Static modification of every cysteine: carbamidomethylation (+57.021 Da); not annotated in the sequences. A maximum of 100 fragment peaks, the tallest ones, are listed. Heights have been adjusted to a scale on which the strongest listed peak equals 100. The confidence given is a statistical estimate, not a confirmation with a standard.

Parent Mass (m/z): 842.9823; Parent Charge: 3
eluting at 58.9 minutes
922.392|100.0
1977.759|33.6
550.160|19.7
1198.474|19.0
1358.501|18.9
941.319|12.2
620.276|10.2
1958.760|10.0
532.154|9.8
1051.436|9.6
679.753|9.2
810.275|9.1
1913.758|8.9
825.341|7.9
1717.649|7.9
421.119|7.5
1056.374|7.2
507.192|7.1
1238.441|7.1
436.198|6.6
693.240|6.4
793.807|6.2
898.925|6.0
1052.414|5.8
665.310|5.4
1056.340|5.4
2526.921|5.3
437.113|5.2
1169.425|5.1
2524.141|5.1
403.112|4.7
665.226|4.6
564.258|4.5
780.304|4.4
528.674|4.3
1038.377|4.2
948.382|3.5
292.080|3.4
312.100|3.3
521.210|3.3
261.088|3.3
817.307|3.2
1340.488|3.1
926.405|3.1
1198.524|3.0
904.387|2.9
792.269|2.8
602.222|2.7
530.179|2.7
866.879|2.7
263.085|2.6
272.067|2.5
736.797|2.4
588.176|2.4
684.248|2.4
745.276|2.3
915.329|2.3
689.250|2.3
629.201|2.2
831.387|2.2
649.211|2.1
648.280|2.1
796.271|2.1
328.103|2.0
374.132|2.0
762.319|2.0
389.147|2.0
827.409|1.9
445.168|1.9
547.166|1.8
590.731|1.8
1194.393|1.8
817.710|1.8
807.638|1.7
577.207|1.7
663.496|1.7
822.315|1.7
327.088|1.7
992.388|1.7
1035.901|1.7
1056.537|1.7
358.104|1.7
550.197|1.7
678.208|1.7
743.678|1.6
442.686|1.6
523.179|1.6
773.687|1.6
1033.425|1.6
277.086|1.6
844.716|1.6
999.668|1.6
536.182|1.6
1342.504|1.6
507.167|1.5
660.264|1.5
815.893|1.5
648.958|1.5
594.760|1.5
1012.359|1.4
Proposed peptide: ECMEPYMDLCM[+15.9949]EPCTQDSSK
Estimated probability: 0.99
Competing matches: none in contention
Theoretical neutral mass: 2525.9187 Da
Error: +2.5 ppm
Bond coverage: 13 of 19
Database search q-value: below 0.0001
Residues the ladder does not order: E1-M3, P5-Y6, D17-K20
Labelled peaks: 261.088 (internal-ME), 272.067 (b(2)-H2O), 277.086 (internal-M[+15.9949]E), 292.080 (internal-CM), 389.147 (internal-DLC), 403.112 (b(3)-H2O), 421.119 (b(3)), 436.198 (y(4)), 437.113 (internal-CM[+15.9949]E), 507.192 (internal-PYMD), 532.154 (b(4)-H2O), 536.182 (internal-DLCM[+15.9949]), 550.160 (b(4)), 550.197 (internal-LCM[+15.9949]E), 564.258 (y(5)), 590.731 (y(10)-H2O++), 602.222 (internal-PCTQD), 620.276 (internal-PYMDL), 629.201 (b(5)-H2O), 648.280 (y(6)-NH3), 665.310 (y(6)), 679.753 (y(11)++), 689.250 (internal-PCTQDS), 780.304 (internal-PYMDLC), 792.269 (b(6)-H2O), 793.807 (y(13)++), 810.275 (b(6)), 825.341 (y(7)), 904.387 (y(8)-H2O), 922.392 (y(8)), 941.319 (b(7)), 1033.425 (y(9)-H2O), 1051.436 (y(9)), 1056.340 (b(8)), 1169.425 (b(9)), 1198.474 (y(10)), 1340.488 (y(11)-H2O), 1358.501 (y(11)), 1717.649 (y(14)), 1913.758 (y(16)-CH4SO), 1977.759 (y(16)), 2526.921 (p)

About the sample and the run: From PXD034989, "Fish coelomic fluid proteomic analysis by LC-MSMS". The peptides result from digestion with trypsin. Acquisition was done on timsTOF Pro.